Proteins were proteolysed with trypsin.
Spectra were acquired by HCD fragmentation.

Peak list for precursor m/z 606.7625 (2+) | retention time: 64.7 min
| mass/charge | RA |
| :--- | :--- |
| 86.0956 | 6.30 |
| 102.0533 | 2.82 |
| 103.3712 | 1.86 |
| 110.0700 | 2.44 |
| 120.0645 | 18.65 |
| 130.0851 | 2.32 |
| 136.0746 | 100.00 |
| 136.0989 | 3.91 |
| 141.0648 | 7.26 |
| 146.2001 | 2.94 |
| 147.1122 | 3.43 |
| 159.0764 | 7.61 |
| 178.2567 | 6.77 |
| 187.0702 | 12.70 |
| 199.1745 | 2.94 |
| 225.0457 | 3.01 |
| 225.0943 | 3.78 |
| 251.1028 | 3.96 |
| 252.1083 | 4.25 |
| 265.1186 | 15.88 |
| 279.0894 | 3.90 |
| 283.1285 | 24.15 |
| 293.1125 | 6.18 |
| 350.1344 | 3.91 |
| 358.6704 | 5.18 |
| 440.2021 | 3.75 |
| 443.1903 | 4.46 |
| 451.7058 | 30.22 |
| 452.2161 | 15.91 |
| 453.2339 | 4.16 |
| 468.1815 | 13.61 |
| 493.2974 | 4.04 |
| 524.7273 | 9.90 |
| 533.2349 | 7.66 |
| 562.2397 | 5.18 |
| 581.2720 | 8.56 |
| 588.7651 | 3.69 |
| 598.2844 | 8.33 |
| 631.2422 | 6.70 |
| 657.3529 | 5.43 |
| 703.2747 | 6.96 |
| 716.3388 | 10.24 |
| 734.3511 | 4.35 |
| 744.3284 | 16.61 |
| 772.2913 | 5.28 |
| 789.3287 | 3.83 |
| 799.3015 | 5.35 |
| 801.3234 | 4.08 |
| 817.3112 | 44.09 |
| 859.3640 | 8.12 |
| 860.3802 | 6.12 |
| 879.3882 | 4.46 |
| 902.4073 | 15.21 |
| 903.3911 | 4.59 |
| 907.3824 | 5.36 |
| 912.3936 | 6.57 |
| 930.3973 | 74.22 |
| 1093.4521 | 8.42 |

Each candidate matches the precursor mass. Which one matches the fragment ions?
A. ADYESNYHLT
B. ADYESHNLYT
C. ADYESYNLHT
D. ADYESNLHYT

Select B (ADYESHNLYT). b and y ions matched to peaks: 5 for A, 9 for B, 5 for C and 7 for D.

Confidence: very high
Fragment matches:
- y1+, 120.0645
- y2+, 283.1285
- y6+, 734.3511
- b2+, 187.0702
- b3+, 350.1344
- b6+, 703.2747
- b7+, 817.3112
- b8+, 930.3973
- b9+, 1093.4521
- y1-H2O+, 102.0533
- y2-H2O+, 265.1186
- y6-H2O+, 716.3388
- y6-H2O++, 358.6704
- y9-H2O++, 562.2397
- b7-H2O+, 799.3015
- b8-H2O+, 912.3936
- a2+, 159.0764
- internal HN, 252.1083
- internal YE, 293.1125
- internal ESHN, 468.1815
- L/I immonium, 86.0956
- H immonium, 110.0700
- Y immonium, 136.0746